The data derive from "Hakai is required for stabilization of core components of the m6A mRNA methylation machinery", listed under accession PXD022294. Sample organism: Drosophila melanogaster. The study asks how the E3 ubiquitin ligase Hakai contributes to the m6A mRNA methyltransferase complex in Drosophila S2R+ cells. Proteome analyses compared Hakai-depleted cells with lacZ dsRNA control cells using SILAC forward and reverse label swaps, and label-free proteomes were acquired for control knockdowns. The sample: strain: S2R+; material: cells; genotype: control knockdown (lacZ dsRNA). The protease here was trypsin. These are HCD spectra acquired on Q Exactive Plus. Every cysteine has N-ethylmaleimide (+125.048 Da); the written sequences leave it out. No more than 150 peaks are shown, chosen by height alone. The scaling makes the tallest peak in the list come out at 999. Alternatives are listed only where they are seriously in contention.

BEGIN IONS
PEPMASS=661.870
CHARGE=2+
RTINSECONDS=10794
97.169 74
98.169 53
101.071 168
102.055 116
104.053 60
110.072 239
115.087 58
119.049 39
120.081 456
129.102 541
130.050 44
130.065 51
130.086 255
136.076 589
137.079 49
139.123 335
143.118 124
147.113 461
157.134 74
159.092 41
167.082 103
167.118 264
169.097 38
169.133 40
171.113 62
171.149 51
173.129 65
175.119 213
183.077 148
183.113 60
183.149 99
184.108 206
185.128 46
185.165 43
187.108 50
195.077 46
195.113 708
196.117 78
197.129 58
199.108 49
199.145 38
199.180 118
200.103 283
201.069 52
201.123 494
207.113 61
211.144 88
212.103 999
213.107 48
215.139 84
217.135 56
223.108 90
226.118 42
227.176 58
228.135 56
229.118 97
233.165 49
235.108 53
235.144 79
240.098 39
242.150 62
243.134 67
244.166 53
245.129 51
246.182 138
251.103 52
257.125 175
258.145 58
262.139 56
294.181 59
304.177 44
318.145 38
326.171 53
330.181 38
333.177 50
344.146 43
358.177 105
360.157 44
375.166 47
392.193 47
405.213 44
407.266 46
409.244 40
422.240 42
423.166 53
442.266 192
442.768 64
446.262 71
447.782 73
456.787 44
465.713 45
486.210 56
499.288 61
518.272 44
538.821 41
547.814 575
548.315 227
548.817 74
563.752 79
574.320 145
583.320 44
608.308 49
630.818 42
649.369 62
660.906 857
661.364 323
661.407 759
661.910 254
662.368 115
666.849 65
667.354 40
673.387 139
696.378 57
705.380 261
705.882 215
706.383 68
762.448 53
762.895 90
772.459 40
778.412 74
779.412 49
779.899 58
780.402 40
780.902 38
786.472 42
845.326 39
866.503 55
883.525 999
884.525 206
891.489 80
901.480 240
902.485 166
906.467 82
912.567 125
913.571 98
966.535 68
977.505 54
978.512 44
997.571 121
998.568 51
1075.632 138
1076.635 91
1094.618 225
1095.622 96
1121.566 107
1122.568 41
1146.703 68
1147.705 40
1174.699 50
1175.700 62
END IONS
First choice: DLPNPLVQLADK, 0.99
PTMs: none; Explained intensity: 29%; Bonds covered: 10 of 11; Protein's organism: Drosophila melanogaster; Precursor neutral mass: 1321.725 Da
Fragment ions: 101.071 = immonium Q, 129.102 = y1-H2O, 130.086 = y1-NH3, 147.113 = y1, 201.123 = a2, 229.118 = b2, 262.139 = y2, 326.171 = b3, 333.177 = y3, 422.240 = int. LPNP, 442.266 = y8++, 442.768 = y8++ 13C, 446.262 = y4, 499.288 = y9++, 547.814 = y10++, 548.315 = y10++ 13C, 548.817 = y10++ 13C2, 574.320 = y5, 649.369 = int. PNPLVQ, 673.387 = y6, 786.472 = y7, 866.503 = y8-NH3, 883.525 = y8, 884.525 = y8 13C, 997.571 = y9, 998.568 = y9 13C, 1094.618 = y10, 1095.622 = y10 13C
Probably co-isolated: AQGYPYSFLFK (2+, m/z 660.84): 200.103 = b2, 257.125 = b3, 294.181 = y2, 407.266 = y3, 901.480 = y7, 1121.566 = y9